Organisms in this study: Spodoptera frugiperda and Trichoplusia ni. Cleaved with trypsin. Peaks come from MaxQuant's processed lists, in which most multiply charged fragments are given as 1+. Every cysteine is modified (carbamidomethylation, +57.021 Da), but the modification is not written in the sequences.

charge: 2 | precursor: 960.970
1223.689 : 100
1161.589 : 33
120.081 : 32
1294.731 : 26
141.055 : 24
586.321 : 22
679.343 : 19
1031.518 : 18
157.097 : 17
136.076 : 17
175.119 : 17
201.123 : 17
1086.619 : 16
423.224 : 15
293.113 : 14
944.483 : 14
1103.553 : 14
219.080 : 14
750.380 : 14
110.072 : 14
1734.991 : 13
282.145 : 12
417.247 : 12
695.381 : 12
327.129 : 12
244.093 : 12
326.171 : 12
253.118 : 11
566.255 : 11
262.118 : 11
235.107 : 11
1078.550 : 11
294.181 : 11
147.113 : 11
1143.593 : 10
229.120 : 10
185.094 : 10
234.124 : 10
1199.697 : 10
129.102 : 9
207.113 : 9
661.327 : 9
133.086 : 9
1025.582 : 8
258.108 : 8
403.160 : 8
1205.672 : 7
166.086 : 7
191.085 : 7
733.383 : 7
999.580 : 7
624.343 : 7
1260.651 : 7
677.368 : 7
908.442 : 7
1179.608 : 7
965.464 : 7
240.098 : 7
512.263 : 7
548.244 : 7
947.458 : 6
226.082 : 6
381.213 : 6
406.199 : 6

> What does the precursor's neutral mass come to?
Using (m/z − 1.00728) × 2, the mass is 1919.925 Da.

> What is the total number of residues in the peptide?
Its length is 18 residues.

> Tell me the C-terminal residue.
Phenylalanine (F)

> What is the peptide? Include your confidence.
EVAEHLAGTGLTVENFSF 99%

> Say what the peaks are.
166.09 y1+; 253.12 y2+; 229.12 b2+; 566.26 b5+; 679.34 b6+; 750.38 b7+; 908.44 b9+; 965.46 b10+; 1078.55 b11+; 1179.61 b12+; 235.11 y2-H2O+; 282.15 b3-H2O+; 548.24 b5-H2O+; 661.33 b6-H2O+; 947.46 b10-H2O+; 1161.59 b12-H2O+; 1260.65 b13-H2O+; 201.12 a2+; 110.07 Imm-H; 120.08 Imm-F